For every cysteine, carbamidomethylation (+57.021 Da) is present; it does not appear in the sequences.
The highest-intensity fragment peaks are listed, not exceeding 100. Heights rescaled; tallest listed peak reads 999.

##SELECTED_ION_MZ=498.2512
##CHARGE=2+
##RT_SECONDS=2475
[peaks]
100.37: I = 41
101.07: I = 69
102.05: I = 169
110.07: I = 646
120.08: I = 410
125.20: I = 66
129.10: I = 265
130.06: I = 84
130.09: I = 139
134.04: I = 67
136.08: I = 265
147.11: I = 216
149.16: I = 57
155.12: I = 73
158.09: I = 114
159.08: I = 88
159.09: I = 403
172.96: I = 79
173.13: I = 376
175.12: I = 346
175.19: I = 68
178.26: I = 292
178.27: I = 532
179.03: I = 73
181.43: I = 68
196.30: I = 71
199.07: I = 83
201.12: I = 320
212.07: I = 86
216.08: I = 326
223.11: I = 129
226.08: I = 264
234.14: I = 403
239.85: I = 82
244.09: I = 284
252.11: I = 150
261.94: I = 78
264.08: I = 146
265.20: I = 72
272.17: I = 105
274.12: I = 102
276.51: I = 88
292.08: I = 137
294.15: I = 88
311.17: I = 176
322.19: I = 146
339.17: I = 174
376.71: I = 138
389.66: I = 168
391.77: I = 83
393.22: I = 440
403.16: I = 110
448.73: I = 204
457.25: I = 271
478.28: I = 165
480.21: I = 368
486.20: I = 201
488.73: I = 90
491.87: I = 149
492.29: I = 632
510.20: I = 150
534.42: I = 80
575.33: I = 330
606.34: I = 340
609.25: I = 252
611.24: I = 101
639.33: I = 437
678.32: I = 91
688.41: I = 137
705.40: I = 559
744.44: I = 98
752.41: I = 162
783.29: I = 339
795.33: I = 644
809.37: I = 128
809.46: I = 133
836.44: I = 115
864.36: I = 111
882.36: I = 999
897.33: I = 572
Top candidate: ENIM(ox)VAFR - 99%
PTMs: oxidation on M4
Elemental formula: C43H70N12O13S
Matched intensity: 25%
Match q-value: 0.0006
Neutral mass: 994.488 Da
Order not fixed by the main ion series: E1-N2
Annotation:
175.12: y(1)+ +R
322.19: y(2)+ +F
393.22: y(3)+ +A
492.29: y(4)+ +V
639.33: y(5)+ +M(ox)
752.41: y(6)+ +I
376.71: y(6)++
244.09: b(2)+ +EN
158.09: y(1)-NH3+
575.33: y(5)-CH4SO+
688.41: y(6)-CH4SO+
226.08: b(2)-H2O+
339.17: b(3)-H2O+
486.20: b(4)-H2O+
102.05: a(1)+
120.08: imm(F)
Likely interfering peptide: ISWEMDSK, 2+, precursor 498.23. Ions: y(1)+ 147.11, b(2)+ 201.12, y(2)+ 234.14, y(4)+ 480.21, y(5)+ 609.25, y(6)+ 795.33, y(7)+ 882.36

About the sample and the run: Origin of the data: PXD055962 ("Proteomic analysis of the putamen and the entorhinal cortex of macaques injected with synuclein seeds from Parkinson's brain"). Experimental condition: organism: Papio (baboon). Protein digestion was performed with trypsin. The measurements used Orbitrap Fusion Lumos as the mass spectrometer and HCD for fragmentation.